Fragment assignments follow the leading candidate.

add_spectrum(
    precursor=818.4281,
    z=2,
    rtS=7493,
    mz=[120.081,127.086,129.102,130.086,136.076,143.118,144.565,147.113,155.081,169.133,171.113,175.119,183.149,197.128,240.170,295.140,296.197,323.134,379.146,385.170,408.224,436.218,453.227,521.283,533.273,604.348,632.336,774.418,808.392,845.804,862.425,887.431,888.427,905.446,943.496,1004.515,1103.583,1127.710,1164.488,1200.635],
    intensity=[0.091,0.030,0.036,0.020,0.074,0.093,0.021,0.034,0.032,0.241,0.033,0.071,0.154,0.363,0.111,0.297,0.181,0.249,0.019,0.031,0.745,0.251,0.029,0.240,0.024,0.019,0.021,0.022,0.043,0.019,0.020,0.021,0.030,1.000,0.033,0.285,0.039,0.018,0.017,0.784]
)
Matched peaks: 905.446 [y8]; 1200.635 [y11]; 408.224 [a5]; 197.128 [int PV]; 295.140 [a4]; 1004.515 [y9]; 436.218 [b5]; 323.134 [b4]; 169.133 [int PV-CO]; 521.283 [y4]; 296.197 [int PVV]; 120.081 [imm(F)]; 175.119 [y1]; 808.392 [y7]; 1103.583 [y10]; 155.081 [int GP]; 385.170 [int PTAD]; 888.427 [y8-NH3]; 127.086 [int GP-CO]; 453.227 [y8 2+]; 533.273 [b6]; 632.336 [b7]; 887.431 [y8-H2O]; 604.348 [a7]
Leading candidate: [Gln->pyro-Glu]-QGGPIPVVPTADFQAR, probability 99%
Modifications: cyclisation to pyroglutamate on the N-terminus | Monoisotopic mass: 1634.8417 Da | Share of listed intensity explained: 88% | Cleavages seen: 8 of 15 | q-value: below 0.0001 | Source protein: glutamate dehydrogenase [NAD(P)(+)] (glud1b, A0A8C4IDJ8) | Observed mass: 1634.842 Da | Residues the ladder does not order: Q1-P4, T10-D12, F13-A15

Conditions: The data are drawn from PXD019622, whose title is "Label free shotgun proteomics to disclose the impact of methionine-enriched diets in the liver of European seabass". Sample origin: Dicentrarchus labrax. Liver protein extracted in urea/thiourea/CHAPS, 2-D cleanup, SP3 preparation, Trypsin/LysC digestion; nanoLC on 50 cm C18 EASY-Spray column coupled to Q Exactive, positive DDA top-10 HCD; TOP3 precursor-intensity label-free quantification. The proteins underwent trypsin digestion. The experiment used Q Exactive as its mass spectrometer.